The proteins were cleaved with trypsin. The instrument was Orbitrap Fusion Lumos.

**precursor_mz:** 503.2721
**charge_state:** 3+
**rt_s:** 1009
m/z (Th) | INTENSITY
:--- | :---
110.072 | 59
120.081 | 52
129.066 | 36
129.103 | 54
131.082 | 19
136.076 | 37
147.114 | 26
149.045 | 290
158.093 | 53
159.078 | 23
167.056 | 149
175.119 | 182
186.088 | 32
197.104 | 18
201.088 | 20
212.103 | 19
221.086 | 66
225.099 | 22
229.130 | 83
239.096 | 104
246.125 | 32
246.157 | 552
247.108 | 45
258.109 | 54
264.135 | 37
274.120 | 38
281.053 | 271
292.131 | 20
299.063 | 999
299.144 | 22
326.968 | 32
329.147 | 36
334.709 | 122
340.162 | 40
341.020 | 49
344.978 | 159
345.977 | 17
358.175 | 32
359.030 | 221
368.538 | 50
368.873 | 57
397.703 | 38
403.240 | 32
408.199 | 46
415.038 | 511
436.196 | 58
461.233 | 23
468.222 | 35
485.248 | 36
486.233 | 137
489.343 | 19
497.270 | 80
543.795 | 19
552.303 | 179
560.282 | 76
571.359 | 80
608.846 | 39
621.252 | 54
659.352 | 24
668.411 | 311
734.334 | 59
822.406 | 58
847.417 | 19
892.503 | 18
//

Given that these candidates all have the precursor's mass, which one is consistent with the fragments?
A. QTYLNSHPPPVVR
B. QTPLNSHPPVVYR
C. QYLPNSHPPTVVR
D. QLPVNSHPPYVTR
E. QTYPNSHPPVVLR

It is C, QYLPNSHPPTVVR. The number of matched b and y ions is 1 for A, 1 for B, 9 for C, 2 for D and 1 for E.

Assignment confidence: 0.99
Explained peaks: y6 (668.411), y1 (175.119), y10++ (552.303), y6++ (334.709), precursor-H2O+++ (497.270), y5 (571.359), imm H (110.072), internal PNSH (436.196), y10+++ 13C (368.873), y1-NH3 (158.093), y10+++ (368.538), y11++ (608.846), b2-H2O (274.120), imm Y (136.076), a2 (264.135), y7++ (403.240), b2 (292.131), y10-NH3++ (543.795), y8 (892.503)